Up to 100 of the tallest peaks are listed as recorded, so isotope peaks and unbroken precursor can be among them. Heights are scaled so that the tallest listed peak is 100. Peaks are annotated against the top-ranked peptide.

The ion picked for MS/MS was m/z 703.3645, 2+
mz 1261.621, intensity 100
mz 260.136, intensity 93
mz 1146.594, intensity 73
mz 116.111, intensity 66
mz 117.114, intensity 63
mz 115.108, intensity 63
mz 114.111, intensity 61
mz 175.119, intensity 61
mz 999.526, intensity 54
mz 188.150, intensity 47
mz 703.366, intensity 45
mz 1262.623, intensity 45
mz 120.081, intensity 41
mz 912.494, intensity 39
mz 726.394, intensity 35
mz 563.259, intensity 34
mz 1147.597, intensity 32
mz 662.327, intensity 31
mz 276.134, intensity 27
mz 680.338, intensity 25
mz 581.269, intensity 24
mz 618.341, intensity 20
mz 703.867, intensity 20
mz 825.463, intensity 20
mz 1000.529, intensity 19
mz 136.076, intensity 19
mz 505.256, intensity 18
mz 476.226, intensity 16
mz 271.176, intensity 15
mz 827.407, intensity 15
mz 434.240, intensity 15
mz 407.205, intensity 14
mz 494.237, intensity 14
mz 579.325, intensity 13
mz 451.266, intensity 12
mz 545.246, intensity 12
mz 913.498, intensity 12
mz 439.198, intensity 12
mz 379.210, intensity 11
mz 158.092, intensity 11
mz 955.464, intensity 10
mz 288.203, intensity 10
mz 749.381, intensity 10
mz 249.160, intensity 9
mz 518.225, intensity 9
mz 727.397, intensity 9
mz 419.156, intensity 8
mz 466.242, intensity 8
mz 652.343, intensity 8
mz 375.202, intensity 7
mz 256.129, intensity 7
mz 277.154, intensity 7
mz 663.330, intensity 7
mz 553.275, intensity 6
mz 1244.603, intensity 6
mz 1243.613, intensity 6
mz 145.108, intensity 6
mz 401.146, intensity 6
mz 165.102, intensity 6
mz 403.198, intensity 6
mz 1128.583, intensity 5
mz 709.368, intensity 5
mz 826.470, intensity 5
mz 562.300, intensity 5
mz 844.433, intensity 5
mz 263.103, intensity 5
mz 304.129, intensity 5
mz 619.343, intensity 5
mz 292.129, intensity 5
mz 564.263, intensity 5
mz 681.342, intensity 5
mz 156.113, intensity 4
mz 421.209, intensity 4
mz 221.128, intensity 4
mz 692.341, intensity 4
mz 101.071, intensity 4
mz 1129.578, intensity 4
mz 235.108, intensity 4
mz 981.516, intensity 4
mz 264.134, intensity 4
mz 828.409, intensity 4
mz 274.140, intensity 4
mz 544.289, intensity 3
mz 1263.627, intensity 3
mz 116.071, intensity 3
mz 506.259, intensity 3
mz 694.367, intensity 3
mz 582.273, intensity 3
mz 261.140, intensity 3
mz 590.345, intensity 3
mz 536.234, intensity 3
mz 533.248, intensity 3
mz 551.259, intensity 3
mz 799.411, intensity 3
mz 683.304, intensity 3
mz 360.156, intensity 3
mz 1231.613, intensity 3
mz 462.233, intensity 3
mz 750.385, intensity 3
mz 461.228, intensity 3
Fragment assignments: 175.119 y1 +R | 288.203 y2 +L | 451.266 y3 +Y | 579.325 y4 +Q | 726.394 y5 +F | 825.463 y6 +V | 912.494 y7 +S | 999.526 y8 +S | 1146.594 y9 +F | 260.136 b1 +(itraq4)-D | 407.205 b2 +F | 494.237 b3 +S | 581.269 b4 +S | 680.338 b5 +V | 827.407 b6 +F | 955.464 b7 +Q | 1231.613 b9 +YL | 158.092 y1-NH3 | 271.176 y2-NH3 | 434.240 y3-NH3 | 562.300 y4-NH3 | 709.368 y5-NH3 | 981.516 y8-H2O | 1128.583 y9-H2O | 476.226 b3-H2O | 563.259 b4-H2O | 662.327 b5-H2O | 379.210 a2 | 466.242 a3 | 553.275 a4 | 652.343 a5 | 799.411 a6 | 694.367 p-H2O^2 | 703.366 p^2 | 235.108 internal-FS | 249.160 internal-YL-CO | 256.129 internal-SSV-H2O | 264.134 internal-QY-CO | 274.140 internal-SSV | 276.134 internal-FQ | 277.154 internal-YL | 292.129 internal-QY | 375.202 internal-VFQ | 421.209 internal-FSSV | 439.198 internal-FQY | 462.233 internal-SVFQ | 101.071 immonium Q | 120.081 immonium F | 136.076 immonium Y | 145.108 tag ion | 114.111 reporter | 115.108 reporter | 116.111 reporter | 117.114 reporter | 261.140 b1 13C | 564.263 b4-H2O 13C | 582.273 b4 13C | 663.330 b5-H2O 13C | 681.342 b5 13C | 703.867 p^2 13C | 727.397 y5 13C | 826.470 y6 13C | 828.409 b6 13C | 913.498 y7 13C | 1000.529 y8 13C | 1129.578 y9-H2O 13C | 1147.597 y9 13C
Potential peptides:
- (itraq4)-DFSSVFQYLR: near certain
Chemical formula: C63[13C]3H96N15[15N]O18
Error: -1.1 ppm
Matched intensity: 78%
Backbone bonds with an ion: 9 of 9
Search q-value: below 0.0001
Protein match: 3-hydroxyisobutyrate dehydrogenase, mitochondrial (Hibadh, Q99L13)
Protein positions: 321-330
Species: Mus musculus
Observed mass: 1404.714 Da
Order not fixed by the main ion series: none

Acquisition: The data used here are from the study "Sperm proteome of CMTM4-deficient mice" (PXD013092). The analysed material came from Mus musculus. Experimental condition: material: sperm; itraq mix: Cmtm4 knockout and wild type. The proteins underwent trypsin digestion. Acquired on Q Exactive.